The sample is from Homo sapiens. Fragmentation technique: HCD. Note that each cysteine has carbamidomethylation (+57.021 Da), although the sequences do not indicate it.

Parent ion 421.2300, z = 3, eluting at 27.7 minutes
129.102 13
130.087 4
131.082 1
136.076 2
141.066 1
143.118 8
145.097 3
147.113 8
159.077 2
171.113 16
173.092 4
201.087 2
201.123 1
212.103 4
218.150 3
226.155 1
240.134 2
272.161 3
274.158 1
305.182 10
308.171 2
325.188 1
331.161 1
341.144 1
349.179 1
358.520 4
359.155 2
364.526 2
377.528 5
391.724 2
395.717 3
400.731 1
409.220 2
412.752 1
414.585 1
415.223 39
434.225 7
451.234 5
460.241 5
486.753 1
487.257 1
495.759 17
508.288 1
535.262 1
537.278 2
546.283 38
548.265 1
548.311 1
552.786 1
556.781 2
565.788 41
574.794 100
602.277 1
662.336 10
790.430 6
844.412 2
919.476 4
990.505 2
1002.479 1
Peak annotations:
147.113,y1 +K
218.150,y2 +A
305.182,y3 +S
434.225,y4 +E
274.158,y5++ +L
662.336,y6 +D
790.430,y7 +K
395.717,y7++
919.476,y8 +E
460.241,y8++
990.505,y9 +A
495.759,y9++
546.283,y10++ +T
364.526,y10+++
574.794,y11++ +G
171.113,b2 +LG
272.161,b3 +T
129.102,y1-H2O
130.087,y1-NH3
201.123,y2-NH3
451.234,y8-H2O++
486.753,y9-H2O++
537.278,y10-H2O++
565.788,y11-H2O++
325.188,b4-H2O
349.179,b7-H2O++
143.118,a2
415.223,prec-H2O+++
131.082,int. GT-CO
141.066,int. GT-H2O
145.097,int. TA-CO
159.077,int. GT
173.092,int. TA
201.087,int. AE
359.155,int. GTAE
487.257,y9-H2O++ isotope
Proposed sequence: LGTAEKDLESAK
Match probability: 0.90
Other possibilities: n/a
Mods: none
Chemical formula: C53H92N14O21
Calculated monoisotopic mass: 1260.6561 Da
Precursor error: +9.5 ppm
From protein: Rap1 GTPase-GDP dissociation stimulator 1 (RAP1GDS1, P52306)
Location: 522-533
Species: Homo sapiens